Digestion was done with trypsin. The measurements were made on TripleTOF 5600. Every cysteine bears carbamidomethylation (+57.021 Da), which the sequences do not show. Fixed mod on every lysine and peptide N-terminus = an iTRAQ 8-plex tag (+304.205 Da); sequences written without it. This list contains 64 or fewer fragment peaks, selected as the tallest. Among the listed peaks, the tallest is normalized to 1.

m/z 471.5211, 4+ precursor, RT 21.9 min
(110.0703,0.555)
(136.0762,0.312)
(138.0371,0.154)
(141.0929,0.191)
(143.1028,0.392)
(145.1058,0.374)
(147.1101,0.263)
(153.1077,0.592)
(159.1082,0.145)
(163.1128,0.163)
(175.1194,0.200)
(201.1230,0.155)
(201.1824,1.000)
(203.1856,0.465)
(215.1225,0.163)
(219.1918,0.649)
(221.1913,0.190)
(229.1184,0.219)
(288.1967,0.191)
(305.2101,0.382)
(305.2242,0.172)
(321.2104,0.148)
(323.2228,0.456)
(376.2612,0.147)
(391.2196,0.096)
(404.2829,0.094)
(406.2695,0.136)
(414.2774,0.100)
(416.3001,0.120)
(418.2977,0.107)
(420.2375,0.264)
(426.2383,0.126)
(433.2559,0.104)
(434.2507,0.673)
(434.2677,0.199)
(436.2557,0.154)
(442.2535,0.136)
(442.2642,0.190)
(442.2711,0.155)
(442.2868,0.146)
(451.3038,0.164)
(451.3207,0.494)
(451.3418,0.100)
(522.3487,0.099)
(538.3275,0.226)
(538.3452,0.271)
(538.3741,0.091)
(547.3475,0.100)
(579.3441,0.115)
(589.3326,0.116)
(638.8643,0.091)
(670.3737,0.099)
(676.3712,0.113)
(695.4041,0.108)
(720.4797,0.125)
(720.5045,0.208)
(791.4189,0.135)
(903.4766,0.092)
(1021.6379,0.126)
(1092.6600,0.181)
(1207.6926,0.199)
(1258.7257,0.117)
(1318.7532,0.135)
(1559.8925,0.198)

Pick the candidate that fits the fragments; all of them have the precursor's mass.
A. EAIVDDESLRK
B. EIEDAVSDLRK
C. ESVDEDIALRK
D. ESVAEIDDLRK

EIEDAVSDLRK, option B.

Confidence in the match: 99%
Identified fragments:
434.2507,b1
451.3207,y1
538.3275,y7-NH3++
720.5045,y3
1207.6926,y8
1092.6600,y7
791.4189,b4
1318.7532,y9-H2O
1021.6379,y6
676.3712,b3
547.3475,b2